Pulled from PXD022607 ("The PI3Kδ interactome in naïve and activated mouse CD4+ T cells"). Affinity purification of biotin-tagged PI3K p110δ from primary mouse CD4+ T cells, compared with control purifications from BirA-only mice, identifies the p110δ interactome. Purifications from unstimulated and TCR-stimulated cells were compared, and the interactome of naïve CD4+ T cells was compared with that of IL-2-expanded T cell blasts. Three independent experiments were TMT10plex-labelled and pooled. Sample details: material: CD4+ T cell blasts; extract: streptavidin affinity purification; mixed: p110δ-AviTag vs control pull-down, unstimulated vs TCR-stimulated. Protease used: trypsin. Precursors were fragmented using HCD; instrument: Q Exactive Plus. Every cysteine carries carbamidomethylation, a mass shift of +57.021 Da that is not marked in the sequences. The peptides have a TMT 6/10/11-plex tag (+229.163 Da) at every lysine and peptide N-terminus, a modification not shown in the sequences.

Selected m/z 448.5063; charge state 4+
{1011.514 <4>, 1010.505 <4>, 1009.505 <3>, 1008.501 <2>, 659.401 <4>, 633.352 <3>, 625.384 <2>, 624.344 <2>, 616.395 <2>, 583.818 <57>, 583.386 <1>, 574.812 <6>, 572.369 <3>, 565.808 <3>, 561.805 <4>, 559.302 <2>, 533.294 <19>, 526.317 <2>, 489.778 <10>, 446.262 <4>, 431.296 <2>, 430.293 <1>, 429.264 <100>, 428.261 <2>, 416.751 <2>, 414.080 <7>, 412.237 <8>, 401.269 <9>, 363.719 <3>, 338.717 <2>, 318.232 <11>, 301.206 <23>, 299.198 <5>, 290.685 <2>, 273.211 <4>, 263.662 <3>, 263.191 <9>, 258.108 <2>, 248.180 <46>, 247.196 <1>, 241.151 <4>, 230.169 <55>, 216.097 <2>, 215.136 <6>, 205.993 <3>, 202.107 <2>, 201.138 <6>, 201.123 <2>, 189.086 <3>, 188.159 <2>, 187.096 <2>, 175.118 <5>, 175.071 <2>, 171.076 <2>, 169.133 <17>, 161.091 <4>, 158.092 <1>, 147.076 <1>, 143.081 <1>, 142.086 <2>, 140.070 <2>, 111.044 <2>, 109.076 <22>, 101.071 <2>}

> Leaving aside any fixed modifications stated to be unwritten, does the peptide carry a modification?
The answer is no.

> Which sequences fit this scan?
AQPVTSSSQSGKR (0.99)

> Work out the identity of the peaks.
* 101.07 = imm(Q)
* 147.08 = int SS-CO
* 158.09 = y1-NH3
* 161.09 = int TS-CO
* 171.08 = int TS-H2O
* 175.07 = int SS
* 175.12 = y1
* 189.09 = int TS
* 201.12 = int VT
* 216.10 = int SQ
* 230.17 = whole tag
* 273.21 = a1
* 301.21 = b1
* 338.72 = y4^2
* 401.27 = a2
* 412.24 = b2-NH3
* 429.26 = b2
* 446.26 = y6^2
* 489.78 = y7^2
* 526.32 = b3
* 533.29 = y8^2
* 572.37 = y3-NH3
* 574.81 = y9-H2O^2
* 583.82 = y9^2
* 624.34 = y10-H2O^2
* 625.38 = b4
* 633.35 = y10^2
* 659.40 = y4-NH3

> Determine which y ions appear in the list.
y1, y4, y6, y7, y8, y9 and y10.